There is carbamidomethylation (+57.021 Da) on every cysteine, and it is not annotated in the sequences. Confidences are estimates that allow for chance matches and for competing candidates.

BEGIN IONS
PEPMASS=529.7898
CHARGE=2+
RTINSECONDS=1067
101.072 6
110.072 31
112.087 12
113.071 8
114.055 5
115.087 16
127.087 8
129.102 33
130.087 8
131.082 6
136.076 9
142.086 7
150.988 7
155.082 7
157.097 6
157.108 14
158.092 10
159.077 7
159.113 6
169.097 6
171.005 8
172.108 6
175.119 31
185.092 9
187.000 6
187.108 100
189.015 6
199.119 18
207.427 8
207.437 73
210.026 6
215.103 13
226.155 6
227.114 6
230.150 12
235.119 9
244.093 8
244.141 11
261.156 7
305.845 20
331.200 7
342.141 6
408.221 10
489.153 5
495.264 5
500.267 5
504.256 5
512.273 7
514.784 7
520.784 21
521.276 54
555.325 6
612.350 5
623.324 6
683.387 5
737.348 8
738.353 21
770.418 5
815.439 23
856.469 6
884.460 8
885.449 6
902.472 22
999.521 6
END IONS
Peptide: RSPTLGASNR [99%]
Mods: none | Calculated mass: 1057.5629 Da | Precursor mass error: +2.1 ppm | Explained intensity: 31% | Backbone bonds with an ion: 7 of 9 | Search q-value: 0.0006 | Protein: Myeloperoxidase (MPO, P05164) | Species: Homo sapiens | Observed mass: 1057.565 Da
Fragment ions: 112.087 is imm(R-17), 157.108 is y(1)-18, 158.092 is y(1)-17, 175.119 is y(1), 227.114 is b(2)-17, 244.141 is b(2), 408.221 is y(8)^2, 504.256 is y(5), 520.784 is p-18^2, 521.276 is p-17^2, 555.325 is b(5), 612.350 is b(6), 683.387 is b(7), 770.418 is b(8), 815.439 is y(8), 856.469 is a(9), 884.460 is b(9), 885.449 is y(9)-17, 902.472 is y(9)

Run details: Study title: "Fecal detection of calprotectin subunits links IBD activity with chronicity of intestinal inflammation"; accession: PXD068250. The sample under study is from Homo sapiens. Cleavage enzyme: trypsin. MS/MS on Orbitrap Eclipse, fragmentation by HCD.